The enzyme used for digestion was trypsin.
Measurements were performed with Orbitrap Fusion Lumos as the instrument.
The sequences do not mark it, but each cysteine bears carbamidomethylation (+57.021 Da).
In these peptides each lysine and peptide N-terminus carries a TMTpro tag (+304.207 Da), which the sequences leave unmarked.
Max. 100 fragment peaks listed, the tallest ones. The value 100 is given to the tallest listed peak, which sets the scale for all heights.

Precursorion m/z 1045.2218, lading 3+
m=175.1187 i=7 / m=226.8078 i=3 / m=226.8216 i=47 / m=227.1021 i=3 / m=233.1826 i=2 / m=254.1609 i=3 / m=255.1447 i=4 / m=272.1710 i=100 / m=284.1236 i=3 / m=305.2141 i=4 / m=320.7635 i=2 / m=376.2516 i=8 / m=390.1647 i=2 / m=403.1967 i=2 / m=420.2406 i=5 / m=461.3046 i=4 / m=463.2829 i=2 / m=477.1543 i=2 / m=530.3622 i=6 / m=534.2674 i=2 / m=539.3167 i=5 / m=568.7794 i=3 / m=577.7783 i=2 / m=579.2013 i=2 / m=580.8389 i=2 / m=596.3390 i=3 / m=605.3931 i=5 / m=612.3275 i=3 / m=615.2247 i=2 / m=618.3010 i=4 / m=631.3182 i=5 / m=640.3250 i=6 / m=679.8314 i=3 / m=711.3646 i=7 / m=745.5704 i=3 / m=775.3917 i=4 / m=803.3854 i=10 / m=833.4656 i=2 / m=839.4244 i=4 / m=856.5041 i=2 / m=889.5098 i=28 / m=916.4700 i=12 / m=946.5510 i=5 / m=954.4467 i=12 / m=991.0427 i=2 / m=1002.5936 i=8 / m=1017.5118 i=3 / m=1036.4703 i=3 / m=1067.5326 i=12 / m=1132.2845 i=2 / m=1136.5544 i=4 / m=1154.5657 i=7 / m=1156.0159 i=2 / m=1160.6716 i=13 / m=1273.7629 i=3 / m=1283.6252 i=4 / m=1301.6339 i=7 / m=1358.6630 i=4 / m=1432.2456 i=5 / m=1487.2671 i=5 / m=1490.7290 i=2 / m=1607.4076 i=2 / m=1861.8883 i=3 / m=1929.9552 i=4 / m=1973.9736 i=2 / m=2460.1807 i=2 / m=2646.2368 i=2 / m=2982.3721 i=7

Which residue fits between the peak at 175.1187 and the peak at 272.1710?
The gap amounts to 97.0523; the matching residue is proline (P) at residue mass 97.0528.

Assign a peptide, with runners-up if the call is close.
AYGDQDLSFGPEYIIPKPFDPR (99%)

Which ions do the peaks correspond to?
* 175.12 = y1+
* 272.17 = y2+
* 534.27 = y4+
* 631.32 = y5+
* 1160.67 = y7+
* 580.84 = y7++
* 1273.76 = y8+
* 376.25 = b1+
* 539.32 = b2+
* 596.34 = b3+
* 711.36 = b4+
* 839.42 = b5+
* 954.45 = b6+
* 1067.53 = b7+
* 1154.57 = b8+
* 1301.63 = b9+
* 1358.66 = b10+
* 1973.97 = b15+
* 254.16 = y2-H2O+
* 255.14 = y2-NH3+
* 1136.55 = b8-H2O+
* 1283.63 = b9-H2O+
* 227.10 = internal-PE
* 284.12 = internal-GPE
* 390.16 = internal-PEY
* 530.36 = internal-PK
* 889.51 = internal-PKPFD
* 305.21 = tag ion

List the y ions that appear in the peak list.
y1, y2, y4, y5, y7 and y8.